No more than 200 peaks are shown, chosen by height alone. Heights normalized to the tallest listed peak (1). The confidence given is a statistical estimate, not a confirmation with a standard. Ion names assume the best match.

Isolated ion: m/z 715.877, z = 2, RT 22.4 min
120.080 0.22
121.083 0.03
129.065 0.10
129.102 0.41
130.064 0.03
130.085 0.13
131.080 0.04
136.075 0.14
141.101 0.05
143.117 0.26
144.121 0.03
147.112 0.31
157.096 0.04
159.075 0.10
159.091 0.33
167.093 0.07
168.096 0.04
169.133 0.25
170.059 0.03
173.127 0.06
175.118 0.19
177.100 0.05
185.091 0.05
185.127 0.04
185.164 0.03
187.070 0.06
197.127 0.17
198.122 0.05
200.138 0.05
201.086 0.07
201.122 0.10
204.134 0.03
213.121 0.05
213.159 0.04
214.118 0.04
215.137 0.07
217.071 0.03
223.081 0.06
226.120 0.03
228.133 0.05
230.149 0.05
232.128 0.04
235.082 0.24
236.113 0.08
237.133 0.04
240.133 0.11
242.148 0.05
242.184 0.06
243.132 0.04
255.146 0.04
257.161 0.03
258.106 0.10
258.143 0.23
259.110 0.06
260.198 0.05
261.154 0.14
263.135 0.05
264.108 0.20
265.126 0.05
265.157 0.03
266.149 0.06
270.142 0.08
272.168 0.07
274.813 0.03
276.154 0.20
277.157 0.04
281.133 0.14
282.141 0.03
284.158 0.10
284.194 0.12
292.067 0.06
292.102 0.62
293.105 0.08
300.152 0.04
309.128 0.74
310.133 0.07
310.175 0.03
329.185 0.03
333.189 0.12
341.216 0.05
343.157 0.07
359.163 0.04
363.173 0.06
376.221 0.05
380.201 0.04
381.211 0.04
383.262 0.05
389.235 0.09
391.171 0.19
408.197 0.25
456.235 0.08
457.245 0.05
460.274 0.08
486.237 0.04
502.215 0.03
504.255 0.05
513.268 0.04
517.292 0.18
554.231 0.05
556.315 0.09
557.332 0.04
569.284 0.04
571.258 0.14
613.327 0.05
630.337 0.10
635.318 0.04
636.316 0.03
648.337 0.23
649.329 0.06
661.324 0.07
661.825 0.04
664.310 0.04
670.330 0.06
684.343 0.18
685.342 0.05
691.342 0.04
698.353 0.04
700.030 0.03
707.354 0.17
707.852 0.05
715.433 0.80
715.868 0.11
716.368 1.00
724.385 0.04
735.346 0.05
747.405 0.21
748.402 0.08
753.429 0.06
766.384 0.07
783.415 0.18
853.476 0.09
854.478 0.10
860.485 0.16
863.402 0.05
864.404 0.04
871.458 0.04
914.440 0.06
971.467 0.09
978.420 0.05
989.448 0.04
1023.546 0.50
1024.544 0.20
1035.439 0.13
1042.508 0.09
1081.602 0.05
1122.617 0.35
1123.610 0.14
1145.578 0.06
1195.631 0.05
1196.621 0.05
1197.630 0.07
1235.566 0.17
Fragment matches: 147.112 (y1 +K) | 276.154 (y2 +E) | 389.235 (y3 +I) | 460.274 (y4 +A) | 517.292 (y5 +G) | 648.337 (y6 +M) | 747.405 (y7 +V) | 860.485 (y8 +L) | 1023.546 (y9 +Y) | 1122.617 (y10 +V) | 630.337 (y11 2+ +H) | 309.128 (b2 +[Carbamidomethyl]-NH) | 408.197 (b3 +V) | 571.258 (b4 +Y) | 684.343 (b5 +L) | 783.415 (b6 +V) | 914.440 (b7 +M) | 971.467 (b8 +G) | 486.237 (b8 2+) | 1042.508 (b9 +A) | 129.102 (y1-H2O) | 130.085 (y1-NH3) | 258.143 (y2-H2O) | 292.102 (b2-NH3) | 391.171 (b3-NH3) | 554.231 (b4-NH3) | 766.384 (b6-NH3) | 281.133 (a2) | 380.201 (a3) | 707.354 (precursor-NH3 2+) | 715.868 (precursor 2+) | 129.065 (internal GA) | 185.127 (internal AI) | 185.164 (internal LV-CO) | 213.159 (internal LV) | 215.137 (internal IE-CO) | 237.133 (internal HV) | 242.148 (internal GAI) | 243.132 (internal IE) | 376.221 (internal VYL) | 136.075 (Imm-Y) | 277.157 (y2 isotope) | 293.105 (b2-NH3 isotope) | 310.133 (b2 isotope) | 685.342 (b5 isotope) | 707.852 (precursor-NH3 2+ isotope) | 748.402 (y7 isotope) | 1024.544 (y9 isotope) | 1123.610 (y10 isotope)
Possible peptides:
#1 [Carbamidomethyl]-NHVYLVMGAIEK, low
#2 NH[Carbamidomethyl]VYLVMGAIEK, very low
The site of the modification is ambiguous.
Measured neutral mass: 1429.739 Da

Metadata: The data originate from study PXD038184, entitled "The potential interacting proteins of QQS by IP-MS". The sample was prepared from Arabidopsis thaliana. Sample conditions: material: anthers; time: flower stage 12-15; extract: immunoprecipitate. Digestion enzyme: trypsin. Spectra were acquired by HCD fragmentation; the instrument was LTQ.